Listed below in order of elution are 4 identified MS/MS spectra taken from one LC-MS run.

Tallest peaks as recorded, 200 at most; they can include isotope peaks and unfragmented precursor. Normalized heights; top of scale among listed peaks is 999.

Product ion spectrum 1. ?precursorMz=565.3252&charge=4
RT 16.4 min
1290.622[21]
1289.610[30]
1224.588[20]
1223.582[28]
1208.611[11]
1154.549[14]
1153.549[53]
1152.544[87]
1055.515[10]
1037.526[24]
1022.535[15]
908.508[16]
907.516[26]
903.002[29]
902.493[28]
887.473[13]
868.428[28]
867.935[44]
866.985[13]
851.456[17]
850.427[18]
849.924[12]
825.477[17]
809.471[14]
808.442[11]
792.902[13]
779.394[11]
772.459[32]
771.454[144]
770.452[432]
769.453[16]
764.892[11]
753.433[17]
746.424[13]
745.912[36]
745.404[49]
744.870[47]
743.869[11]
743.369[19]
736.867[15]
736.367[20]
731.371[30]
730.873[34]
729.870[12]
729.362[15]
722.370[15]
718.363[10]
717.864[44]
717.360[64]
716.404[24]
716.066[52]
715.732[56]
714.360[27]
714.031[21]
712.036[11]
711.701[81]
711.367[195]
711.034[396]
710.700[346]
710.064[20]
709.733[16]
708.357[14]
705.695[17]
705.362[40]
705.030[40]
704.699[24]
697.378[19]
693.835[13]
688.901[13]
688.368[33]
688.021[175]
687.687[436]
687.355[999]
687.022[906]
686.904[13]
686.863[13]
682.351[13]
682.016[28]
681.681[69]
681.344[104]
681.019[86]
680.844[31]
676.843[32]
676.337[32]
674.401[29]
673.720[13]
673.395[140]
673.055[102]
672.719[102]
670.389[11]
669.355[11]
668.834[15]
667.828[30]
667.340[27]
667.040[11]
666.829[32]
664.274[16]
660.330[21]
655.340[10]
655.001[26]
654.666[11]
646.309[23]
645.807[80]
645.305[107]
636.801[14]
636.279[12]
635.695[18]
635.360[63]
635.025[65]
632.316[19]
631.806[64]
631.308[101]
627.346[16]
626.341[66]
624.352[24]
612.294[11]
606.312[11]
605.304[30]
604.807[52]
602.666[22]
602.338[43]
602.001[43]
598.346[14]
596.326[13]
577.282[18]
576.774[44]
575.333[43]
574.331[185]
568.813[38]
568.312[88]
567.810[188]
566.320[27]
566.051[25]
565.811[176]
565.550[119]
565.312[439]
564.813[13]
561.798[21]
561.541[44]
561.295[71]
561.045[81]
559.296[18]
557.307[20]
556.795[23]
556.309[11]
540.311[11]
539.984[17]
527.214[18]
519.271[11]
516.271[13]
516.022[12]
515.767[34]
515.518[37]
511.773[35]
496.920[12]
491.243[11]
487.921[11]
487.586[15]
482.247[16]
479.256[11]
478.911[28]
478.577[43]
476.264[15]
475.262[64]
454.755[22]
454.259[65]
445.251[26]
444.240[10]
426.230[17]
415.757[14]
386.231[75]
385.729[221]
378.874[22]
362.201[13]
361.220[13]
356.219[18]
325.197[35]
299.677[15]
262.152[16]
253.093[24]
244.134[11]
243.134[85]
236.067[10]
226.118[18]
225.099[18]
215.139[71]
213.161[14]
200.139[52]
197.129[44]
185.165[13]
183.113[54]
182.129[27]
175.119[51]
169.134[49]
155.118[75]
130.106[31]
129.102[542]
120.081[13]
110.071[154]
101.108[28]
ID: LEIVADKNKIPLQHEAAGRR
Reliability: fairly high
Peak identities: y_1 = 175.119; y_10++ = 567.810; y_10+++ = 378.874; y_11++ = 624.352; y_14++ = 809.471; y_14+++ = 539.984; y_15++ = 866.985; y_16++ = 902.493; y_16+++ = 602.001; y_17+++ = 635.025; y_18+++ = 672.719; y_19+++ = 715.732; b_2 = 243.134; b_3 = 356.219; b_7 = 769.453; y_7-NH3 = 779.394; y_10-NH3++ = 559.296; a_2 = 215.139; precursor+++ = 753.433; immonium K = 101.108; immonium H = 110.071; y_10++ iso1 = 568.312; y_10++ iso2 = 568.813; y_16+++ iso1 = 602.338; y_16+++ iso2 = 602.666; y_17+++ iso1 = 635.360; y_17+++ iso2 = 635.695; y_18+++ iso1 = 673.055; y_19+++ iso1 = 716.066; y_19+++ iso2 = 716.404; y_16++ iso1 = 903.002
Further peaks fit a co-eluting peptide: KAPARPGFPQGEDHPVVNVSR [z=4] - b_2 = 200.139; y_2 = 262.152; y_3 = 361.220; y_4 = 475.262; y_5 = 574.331; y_6 = 673.395; y_7 = 770.452; b_8 = 825.477; y_8 = 907.516; y_9 = 1022.535

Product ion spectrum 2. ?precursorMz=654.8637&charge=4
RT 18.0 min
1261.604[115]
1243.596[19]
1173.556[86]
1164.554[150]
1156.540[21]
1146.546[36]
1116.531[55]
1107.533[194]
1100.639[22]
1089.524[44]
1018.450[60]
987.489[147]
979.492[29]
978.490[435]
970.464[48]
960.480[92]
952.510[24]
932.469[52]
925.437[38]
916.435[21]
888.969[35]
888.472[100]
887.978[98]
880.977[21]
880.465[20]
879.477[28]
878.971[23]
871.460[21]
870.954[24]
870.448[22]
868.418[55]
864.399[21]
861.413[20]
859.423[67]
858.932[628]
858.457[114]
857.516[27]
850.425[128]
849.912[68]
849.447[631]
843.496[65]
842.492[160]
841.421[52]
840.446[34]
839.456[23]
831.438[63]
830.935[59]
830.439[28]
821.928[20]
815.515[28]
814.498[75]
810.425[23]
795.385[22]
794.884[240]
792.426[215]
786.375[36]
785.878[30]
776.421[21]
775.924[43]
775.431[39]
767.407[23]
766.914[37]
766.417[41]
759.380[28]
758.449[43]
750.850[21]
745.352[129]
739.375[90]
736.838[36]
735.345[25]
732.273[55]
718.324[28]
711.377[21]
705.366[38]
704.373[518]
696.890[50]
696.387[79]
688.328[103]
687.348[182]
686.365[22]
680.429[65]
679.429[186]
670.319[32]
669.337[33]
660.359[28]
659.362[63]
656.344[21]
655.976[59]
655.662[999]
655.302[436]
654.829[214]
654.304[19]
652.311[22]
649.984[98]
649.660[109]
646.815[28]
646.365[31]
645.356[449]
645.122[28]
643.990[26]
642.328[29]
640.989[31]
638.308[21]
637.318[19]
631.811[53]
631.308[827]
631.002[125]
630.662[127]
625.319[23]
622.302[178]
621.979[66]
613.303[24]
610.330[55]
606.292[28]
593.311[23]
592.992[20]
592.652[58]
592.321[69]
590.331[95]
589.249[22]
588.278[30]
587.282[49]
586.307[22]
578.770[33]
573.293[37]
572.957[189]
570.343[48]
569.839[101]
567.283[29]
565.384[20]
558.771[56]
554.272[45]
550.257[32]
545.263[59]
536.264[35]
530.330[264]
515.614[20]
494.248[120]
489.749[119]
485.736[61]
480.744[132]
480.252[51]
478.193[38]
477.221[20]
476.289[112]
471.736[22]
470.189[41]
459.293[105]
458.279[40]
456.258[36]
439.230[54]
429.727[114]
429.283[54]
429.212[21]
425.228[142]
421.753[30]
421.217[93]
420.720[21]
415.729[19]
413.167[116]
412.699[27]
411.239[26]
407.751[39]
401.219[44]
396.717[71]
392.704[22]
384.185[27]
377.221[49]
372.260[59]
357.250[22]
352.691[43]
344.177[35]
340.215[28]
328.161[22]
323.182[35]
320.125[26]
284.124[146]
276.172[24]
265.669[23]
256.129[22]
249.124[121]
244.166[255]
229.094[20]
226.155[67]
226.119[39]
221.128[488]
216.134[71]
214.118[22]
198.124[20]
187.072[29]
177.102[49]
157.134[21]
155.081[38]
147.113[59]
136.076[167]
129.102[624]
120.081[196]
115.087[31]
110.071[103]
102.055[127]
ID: VLRPVNYPQGTPGHGSVVVETPKGK
Reliability: fairly high
Peak identities: y_1 = 147.113; y_4 = 429.283; y_5 = 530.330; y_5++ = 265.669; y_7 = 758.449; y_8 = 857.516; y_11 = 1100.639; y_14++ = 696.387; y_16++ = 775.431; y_17++ = 839.456; y_18++ = 887.978; y_18+++ = 592.321; b_5 = 565.384; b_6 = 679.429; b_6++ = 340.215; b_7 = 842.492; b_7++ = 421.753; b_16++ = 830.935; b_17++ = 880.465; y_1-H2O = 129.102; y_16-H2O++ = 766.417; y_17-H2O++ = 830.439; y_18-H2O++ = 878.971; y_18-NH3++ = 879.477; b_16-H2O++ = 821.928; a_7 = 814.498; immonium E = 102.055; immonium H = 110.071; immonium Y = 136.076; y_18+++ iso1 = 592.652; y_18+++ iso2 = 592.992; b_6 iso1 = 680.429; y_14++ iso1 = 696.890; y_16-H2O++ iso1 = 766.914; b_16++ iso1 = 831.438; b_7 iso1 = 843.496; y_18++ iso1 = 888.472; y_18++ iso2 = 888.969
Further peaks fit a co-eluting peptide: TFKVNNPGEEGFDASKPK [z=3] - y_2 = 244.166; b_2 = 249.124; y_3 = 372.260; b_3 = 377.221; y_4 = 459.293; b_4 = 476.289; b_5 = 590.331; y_6 = 645.356; b_6 = 704.373; y_7 = 792.426; y_8 = 849.447; y_9 = 978.490; b_9 = 987.489; y_10 = 1107.533; b_10 = 1116.531; y_11 = 1164.554; b_11 = 1173.556; y_12 = 1261.604

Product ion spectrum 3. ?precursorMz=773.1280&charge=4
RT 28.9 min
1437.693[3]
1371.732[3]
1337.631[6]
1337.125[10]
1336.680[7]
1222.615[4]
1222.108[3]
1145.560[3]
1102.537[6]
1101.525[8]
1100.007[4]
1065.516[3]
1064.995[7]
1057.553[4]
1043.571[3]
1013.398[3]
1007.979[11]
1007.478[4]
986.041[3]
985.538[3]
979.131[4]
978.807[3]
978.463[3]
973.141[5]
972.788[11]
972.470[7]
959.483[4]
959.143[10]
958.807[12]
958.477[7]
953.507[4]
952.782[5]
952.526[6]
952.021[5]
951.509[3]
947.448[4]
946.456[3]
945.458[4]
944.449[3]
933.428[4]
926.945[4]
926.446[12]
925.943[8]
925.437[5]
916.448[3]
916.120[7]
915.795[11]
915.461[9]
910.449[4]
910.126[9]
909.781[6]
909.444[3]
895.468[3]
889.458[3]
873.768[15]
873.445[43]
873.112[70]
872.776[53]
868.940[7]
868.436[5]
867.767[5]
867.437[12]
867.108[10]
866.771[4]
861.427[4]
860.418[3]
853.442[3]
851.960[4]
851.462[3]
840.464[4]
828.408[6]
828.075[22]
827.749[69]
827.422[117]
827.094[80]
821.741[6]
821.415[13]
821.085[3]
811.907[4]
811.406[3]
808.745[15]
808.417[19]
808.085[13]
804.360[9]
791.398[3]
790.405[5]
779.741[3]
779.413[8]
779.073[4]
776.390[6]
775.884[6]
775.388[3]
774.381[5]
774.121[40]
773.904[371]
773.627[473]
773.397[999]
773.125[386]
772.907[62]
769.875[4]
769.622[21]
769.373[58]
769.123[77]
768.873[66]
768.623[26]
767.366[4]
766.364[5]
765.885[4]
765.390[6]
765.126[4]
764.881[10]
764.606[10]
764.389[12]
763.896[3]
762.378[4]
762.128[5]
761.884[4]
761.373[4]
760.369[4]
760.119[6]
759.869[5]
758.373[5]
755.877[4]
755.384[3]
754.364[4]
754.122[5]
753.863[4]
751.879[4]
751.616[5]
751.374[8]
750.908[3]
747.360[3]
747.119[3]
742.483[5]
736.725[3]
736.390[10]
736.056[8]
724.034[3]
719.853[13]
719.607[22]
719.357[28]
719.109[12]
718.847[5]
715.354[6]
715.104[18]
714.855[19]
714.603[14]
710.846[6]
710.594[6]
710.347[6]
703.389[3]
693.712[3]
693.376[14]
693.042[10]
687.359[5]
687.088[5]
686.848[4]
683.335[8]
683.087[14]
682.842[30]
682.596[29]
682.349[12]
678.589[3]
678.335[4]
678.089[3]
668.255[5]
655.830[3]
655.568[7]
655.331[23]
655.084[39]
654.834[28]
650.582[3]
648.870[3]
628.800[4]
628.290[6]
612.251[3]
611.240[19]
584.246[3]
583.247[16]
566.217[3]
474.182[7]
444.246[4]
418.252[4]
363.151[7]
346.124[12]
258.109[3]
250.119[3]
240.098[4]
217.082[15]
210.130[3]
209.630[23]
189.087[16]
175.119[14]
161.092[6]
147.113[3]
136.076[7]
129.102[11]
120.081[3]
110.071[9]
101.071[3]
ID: SEEQHGSEENGGIRINKFLASCGIDSRR
Reliability: fairly high
Peak identities: y_1 = 175.119; y_3 = 418.252; y_3++ = 209.630; y_6 = 703.389; y_19+++ = 693.042; y_20+++ = 736.056; y_21+++ = 779.073; y_22+++ = 808.085; y_23+++ = 827.094; y_24+++ = 872.776; y_25+++ = 915.461; y_25++++ = 686.848; y_26+++ = 958.477; y_26++++ = 719.109; y_27++++ = 751.374; b_2 = 217.082; b_3 = 346.124; b_4 = 474.182; b_5 = 611.240; b_6 = 668.255; b_17++ = 933.428; b_27+++ = 972.470; y_9-NH3 = 947.448; a_2 = 189.087; a_5 = 583.247; precursor-H2O++++ = 768.623; precursor-NH3++++ = 768.873; precursor++++ = 773.125; immonium Q = 101.071; immonium H = 110.071; immonium F = 120.081; y_3++ iso1 = 210.130; a_5 iso1 = 584.246; y_19+++ iso1 = 693.376; y_19+++ iso2 = 693.712; y_26++++ iso1 = 719.357; y_26++++ iso2 = 719.607; y_26++++ iso3 = 719.853; y_20+++ iso1 = 736.390; y_20+++ iso2 = 736.725; precursor-NH3++++ iso1 = 769.123; precursor-NH3++++ iso2 = 769.373; precursor-NH3++++ iso3 = 769.622; y_21+++ iso1 = 779.413; y_21+++ iso2 = 779.741; y_22+++ iso1 = 808.417; y_22+++ iso2 = 808.745; y_23+++ iso1 = 827.422; y_23+++ iso2 = 827.749; y_24+++ iso1 = 873.112; y_24+++ iso2 = 873.445; y_25+++ iso1 = 915.795; y_26+++ iso1 = 958.807; y_26+++ iso2 = 959.143; y_26+++ iso3 = 959.483
Further peaks fit a co-eluting peptide: AAGFREGDEVILLR [z=2] - y_6 = 742.483; b_8 = 804.360; y_9 = 1043.571; b_11 = 1145.560; b_13 = 1371.732

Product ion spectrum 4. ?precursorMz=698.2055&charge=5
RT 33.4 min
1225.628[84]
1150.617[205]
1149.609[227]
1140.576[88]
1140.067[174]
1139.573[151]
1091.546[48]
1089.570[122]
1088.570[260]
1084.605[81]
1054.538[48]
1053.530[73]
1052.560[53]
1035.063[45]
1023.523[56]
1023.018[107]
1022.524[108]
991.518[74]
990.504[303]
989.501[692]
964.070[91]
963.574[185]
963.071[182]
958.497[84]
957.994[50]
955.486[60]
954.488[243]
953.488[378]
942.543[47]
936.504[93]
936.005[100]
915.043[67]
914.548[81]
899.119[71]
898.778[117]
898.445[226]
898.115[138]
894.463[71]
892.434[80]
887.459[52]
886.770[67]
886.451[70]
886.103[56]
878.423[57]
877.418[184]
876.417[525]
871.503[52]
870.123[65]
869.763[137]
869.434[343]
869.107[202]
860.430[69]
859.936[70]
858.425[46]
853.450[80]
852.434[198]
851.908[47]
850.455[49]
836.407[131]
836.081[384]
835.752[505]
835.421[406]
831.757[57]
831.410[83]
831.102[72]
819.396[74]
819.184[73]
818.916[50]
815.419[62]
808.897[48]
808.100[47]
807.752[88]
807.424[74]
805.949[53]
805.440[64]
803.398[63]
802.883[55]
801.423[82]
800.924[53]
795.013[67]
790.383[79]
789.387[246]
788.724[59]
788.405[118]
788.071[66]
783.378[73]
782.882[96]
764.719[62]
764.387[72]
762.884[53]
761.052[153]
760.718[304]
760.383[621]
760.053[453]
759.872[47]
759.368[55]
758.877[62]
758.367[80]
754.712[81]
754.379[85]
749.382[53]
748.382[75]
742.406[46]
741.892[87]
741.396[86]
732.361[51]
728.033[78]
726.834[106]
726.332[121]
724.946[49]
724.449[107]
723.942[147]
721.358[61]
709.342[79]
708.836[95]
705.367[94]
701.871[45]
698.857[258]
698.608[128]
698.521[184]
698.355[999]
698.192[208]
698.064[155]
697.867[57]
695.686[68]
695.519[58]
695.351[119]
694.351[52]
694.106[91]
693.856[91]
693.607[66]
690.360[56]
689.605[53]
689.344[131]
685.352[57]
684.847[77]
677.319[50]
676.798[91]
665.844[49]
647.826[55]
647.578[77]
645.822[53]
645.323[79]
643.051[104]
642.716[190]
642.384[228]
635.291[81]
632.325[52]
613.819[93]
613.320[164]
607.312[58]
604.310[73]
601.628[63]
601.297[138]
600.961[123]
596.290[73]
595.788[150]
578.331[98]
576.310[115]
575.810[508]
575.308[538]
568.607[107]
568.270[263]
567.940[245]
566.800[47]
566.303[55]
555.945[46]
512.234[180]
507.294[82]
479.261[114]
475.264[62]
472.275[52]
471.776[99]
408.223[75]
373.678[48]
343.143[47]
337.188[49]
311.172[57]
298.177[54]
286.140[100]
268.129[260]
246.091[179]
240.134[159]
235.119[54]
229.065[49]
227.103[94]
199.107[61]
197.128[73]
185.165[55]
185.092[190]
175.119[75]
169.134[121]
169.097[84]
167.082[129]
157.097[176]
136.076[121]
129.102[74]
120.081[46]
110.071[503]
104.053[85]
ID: APAAPAVPPVAAAPAAPAAPPAAAAPTIPLRPAGLGGGIK
Reliability: fairly high
Peak identities: y_15++ = 723.942; y_20++ = 914.548; y_21++ = 963.071; y_21+++ = 642.384; b_2 = 169.097; b_3 = 240.134; b_4 = 311.172; b_5 = 408.223; b_6 = 479.261; b_7 = 578.331; b_10 = 871.503; b_11 = 942.543; y_1-H2O = 129.102; y_21+++ iso1 = 642.716; y_21+++ iso2 = 643.051; y_15++ iso1 = 724.449; y_15++ iso2 = 724.946; y_20++ iso1 = 915.043; y_21++ iso1 = 963.574; y_21++ iso2 = 964.070
Further peaks fit a co-eluting peptide: PSTPEPHEQWYVLHVLSGQENSVR [z=4] - y_1 = 175.119; b_2 = 185.092; b_3 = 286.140; y_4 = 475.264; b_5 = 512.234; y_6 = 732.361; y_7 = 789.387; y_8 = 876.417; y_9 = 989.501; y_10 = 1088.570; y_11 = 1225.628

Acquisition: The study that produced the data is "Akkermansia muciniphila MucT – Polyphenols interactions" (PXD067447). Organism: Akkermansia muciniphila ATCC BAA-835. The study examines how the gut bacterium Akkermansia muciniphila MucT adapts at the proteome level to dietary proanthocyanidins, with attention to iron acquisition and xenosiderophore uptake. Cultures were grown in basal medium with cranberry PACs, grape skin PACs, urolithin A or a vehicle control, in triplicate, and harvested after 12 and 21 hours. Digestion protease: trypsin. How were the spectra acquired? On Orbitrap Exploris 480, using HCD.